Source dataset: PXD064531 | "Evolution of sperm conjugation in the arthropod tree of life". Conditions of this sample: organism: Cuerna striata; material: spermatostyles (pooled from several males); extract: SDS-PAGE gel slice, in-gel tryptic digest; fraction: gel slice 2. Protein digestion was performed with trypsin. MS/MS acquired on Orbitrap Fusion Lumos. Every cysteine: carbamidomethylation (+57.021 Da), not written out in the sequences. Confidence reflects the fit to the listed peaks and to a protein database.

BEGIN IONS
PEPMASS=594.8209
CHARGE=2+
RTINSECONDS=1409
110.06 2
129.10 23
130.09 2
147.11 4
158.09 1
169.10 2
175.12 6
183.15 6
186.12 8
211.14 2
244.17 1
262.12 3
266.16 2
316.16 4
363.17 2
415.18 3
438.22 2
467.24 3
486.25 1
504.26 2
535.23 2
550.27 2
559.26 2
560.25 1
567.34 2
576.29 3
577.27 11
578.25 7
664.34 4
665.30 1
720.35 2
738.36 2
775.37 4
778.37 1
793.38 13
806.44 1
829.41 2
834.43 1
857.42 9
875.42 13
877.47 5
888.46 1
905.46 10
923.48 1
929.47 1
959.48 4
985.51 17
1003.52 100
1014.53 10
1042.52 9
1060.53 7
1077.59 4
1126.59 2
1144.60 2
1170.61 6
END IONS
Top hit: GKPIETSVAHK with a sodium ion in place of a proton (+21.982 Da); the site is not settled
Confidence: 0.90
Peak labels:
mz,ion
129.10,y1-H2O
130.09,y1-NH3
147.11,y1
169.10,b2-NH3
183.15,int PI-CO
186.12,b2
211.14,int PI
775.37,y7-H2O
793.38,y7
806.44,a8
834.43,b8
877.47,a9
905.46,b9
985.51,y9-H2O
1003.52,y9
1014.53,a10
1042.52,b10